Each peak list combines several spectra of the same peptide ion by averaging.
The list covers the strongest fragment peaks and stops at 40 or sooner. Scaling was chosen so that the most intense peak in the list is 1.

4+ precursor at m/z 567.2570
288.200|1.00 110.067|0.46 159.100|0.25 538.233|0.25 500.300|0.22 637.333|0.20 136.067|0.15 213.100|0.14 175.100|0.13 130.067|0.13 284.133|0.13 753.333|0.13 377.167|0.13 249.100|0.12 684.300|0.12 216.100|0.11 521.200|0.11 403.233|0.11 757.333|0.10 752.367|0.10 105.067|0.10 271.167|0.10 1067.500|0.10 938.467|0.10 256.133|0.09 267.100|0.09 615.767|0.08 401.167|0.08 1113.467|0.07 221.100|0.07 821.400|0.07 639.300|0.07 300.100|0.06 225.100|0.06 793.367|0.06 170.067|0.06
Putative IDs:
#1 SQHERDPWYEWDHPDLR: very strong
PTMs: none
Monoisotopic mass: 2264.9988 Da
Explained intensity: 56%
Stretches of unproven order: S1-Q2, H3-D6, L16-R17
Peak annotations:
288.200|1.00(y2) 110.067|0.46(unknown) 159.100|0.25(unknown) 538.233|0.25(int HERD) 500.300|0.22(y4) 637.333|0.20(y5) 136.067|0.15(unknown) 213.100|0.14(unknown) 175.100|0.13(unknown) 130.067|0.13(unknown) 284.133|0.13(b7+++) 753.333|0.13(b6) 377.167|0.13(b6++) 249.100|0.12(unknown) 684.300|0.12(y15+++) 216.100|0.11(b2) 521.200|0.11(unknown) 403.233|0.11(y3) 757.333|0.10(y11++) 752.367|0.10(y6) 105.067|0.10(unknown) 271.167|0.10(y2-NH3) 1067.500|0.10(y8) 938.467|0.10(y7) 256.133|0.09(unknown) 267.100|0.09(unknown) 615.767|0.08(y9++) 401.167|0.08(unknown) 1113.467|0.07(unknown) 221.100|0.07(unknown) 821.400|0.07(unknown) 639.300|0.07(unknown) 300.100|0.06(unknown) 225.100|0.06(unknown) 793.367|0.06(unknown) 170.067|0.06(unknown)

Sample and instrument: Taxon: Rattus norvegicus. Fragment ions were generated by CID.